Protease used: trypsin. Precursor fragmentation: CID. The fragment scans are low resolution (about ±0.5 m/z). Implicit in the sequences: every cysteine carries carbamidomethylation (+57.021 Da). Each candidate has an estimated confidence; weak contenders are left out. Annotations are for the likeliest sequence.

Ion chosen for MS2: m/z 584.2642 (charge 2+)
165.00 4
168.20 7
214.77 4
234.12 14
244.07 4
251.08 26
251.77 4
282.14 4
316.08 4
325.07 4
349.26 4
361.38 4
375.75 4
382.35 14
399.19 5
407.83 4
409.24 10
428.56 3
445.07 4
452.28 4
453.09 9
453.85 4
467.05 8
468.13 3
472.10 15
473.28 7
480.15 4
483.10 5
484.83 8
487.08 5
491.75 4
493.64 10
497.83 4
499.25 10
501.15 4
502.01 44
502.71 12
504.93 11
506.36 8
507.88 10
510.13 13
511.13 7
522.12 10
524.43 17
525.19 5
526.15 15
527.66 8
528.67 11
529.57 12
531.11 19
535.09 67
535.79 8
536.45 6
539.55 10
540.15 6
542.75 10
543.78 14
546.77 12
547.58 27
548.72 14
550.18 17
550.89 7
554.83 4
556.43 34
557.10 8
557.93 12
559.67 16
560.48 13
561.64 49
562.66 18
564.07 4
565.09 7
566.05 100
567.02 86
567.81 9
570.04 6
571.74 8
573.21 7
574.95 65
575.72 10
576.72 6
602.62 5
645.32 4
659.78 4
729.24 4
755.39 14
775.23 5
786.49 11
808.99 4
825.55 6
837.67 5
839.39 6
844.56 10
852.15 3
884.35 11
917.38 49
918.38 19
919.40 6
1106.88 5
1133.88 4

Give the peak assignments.
729.24 is y7; 786.49 is y8; 917.38 is y9; 527.66 is y10^2; 251.08 is b2; 382.35 is b3; 755.39 is b8; 884.35 is b9; 574.95 is precursor-H2O^2; 918.38 is y9 iso1

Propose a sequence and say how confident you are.
1. LHMGGGSDEHK (near certain)

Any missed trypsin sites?
None.

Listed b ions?
b2, b3, b8 and b9.